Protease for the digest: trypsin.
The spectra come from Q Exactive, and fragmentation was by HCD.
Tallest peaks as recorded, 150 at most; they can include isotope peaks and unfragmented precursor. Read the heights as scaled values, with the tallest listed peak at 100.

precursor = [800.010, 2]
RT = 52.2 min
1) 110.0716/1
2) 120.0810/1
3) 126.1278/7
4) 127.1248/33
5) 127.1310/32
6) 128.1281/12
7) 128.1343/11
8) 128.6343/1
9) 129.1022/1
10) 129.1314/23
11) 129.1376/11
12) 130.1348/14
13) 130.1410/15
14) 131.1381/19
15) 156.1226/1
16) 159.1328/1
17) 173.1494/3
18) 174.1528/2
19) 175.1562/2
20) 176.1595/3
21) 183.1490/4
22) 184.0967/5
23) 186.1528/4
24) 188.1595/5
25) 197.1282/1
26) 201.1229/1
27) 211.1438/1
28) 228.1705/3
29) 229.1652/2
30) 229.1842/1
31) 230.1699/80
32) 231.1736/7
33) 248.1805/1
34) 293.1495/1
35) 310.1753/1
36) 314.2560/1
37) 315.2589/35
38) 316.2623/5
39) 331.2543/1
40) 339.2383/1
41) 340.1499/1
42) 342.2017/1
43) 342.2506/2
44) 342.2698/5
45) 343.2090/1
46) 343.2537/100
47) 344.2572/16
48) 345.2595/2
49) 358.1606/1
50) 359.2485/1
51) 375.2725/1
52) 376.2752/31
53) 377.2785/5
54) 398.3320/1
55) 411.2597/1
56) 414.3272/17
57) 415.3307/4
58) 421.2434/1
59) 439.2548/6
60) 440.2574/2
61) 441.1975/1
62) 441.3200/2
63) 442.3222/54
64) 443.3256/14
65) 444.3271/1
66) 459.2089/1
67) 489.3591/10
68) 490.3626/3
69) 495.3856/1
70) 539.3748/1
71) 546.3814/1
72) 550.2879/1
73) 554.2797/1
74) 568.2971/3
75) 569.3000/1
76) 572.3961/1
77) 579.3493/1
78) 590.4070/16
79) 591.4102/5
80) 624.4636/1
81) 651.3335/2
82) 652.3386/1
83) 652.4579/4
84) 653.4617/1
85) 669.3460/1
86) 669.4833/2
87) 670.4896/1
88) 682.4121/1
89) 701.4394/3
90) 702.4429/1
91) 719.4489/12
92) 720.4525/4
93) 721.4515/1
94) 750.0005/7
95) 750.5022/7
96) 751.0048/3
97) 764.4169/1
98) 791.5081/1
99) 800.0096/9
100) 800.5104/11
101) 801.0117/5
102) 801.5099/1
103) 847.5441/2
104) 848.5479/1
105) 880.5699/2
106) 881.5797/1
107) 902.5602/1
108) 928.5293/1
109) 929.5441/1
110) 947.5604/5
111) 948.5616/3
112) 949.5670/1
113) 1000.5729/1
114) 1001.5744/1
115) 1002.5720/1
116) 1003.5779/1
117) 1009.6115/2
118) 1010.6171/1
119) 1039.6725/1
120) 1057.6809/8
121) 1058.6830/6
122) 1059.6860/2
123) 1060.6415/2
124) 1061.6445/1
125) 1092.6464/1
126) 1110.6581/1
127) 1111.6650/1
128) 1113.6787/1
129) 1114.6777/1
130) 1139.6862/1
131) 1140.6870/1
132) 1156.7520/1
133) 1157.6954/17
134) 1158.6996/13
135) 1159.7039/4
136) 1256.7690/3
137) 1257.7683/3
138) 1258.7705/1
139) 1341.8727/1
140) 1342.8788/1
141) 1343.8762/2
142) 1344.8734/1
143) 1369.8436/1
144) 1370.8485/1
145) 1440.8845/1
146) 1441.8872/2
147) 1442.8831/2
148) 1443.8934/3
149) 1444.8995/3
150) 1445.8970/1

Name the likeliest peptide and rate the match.
[+229.1629]-LVPLK[+100.0160]ETIK[+229.1629]
Probability: 90%

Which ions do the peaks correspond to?
126.1278,reporter ion
127.1248,reporter ion
127.1310,reporter ion
128.1281,reporter ion
128.1343,reporter ion
129.1314,reporter ion
129.1376,reporter ion
130.1348,reporter ion
130.1410,reporter ion
131.1381,reporter ion
183.1490,internal PL-CO
197.1282,internal VP
211.1438,internal PL
230.1699,whole tag
231.1736,whole tag M+1
315.2589,a1
316.2623,a1 M+1
340.1499,internal K[+100.0160]E-H2O
342.2017,internal LK[+100.0160]
343.2537,b1
344.2572,b1 M+1
345.2595,b1 M+2
358.1606,internal K[+100.0160]E
359.2485,y1-NH3
376.2752,y1
377.2785,y1 M+1
414.3272,a2
415.3307,a2 M+1
439.2548,internal PLK[+100.0160]
440.2574,internal PLK[+100.0160] M+1
441.1975,internal K[+100.0160]ET-H2O
442.3222,b2
443.3256,b2 M+1
444.3271,b2 M+2
459.2089,internal K[+100.0160]ET
489.3591,y2
490.3626,y2 M+1
539.3748,b3
568.2971,internal PLK[+100.0160]E
569.3000,internal PLK[+100.0160]E M+1
572.3961,y3-H2O
579.3493,y7++
590.4070,y3
591.4102,y3 M+1
624.4636,a4
652.4579,b4
653.4617,b4 M+1
669.3460,internal PLK[+100.0160]ET
701.4394,y4-H2O
702.4429,y4-H2O M+1
719.4489,y4
720.4525,y4 M+1
721.4515,y4 M+2
800.0096,parent++
800.5104,parent++ M+1
801.0117,parent++ M+2
801.5099,parent++ M+3
880.5699,b5
881.5797,b5 M+1
929.5441,y5-H2O
947.5604,y5
948.5616,y5 M+1
949.5670,y5 M+2
1009.6115,b6
1010.6171,b6 M+1
1060.6415,y6
1061.6445,y6 M+1
1092.6464,b7-H2O
1110.6581,b7
1111.6650,b7 M+1
1139.6862,y7-H2O
1140.6870,y7-H2O M+1
1157.6954,y7
1158.6996,y7 M+1
1159.7039,y7 M+2
1256.7690,y8
1257.7683,y8 M+1
1258.7705,y8 M+2

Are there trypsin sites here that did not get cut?
The peptide contains none.

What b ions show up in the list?
b1, b2, b3, b4, b5, b6 and b7.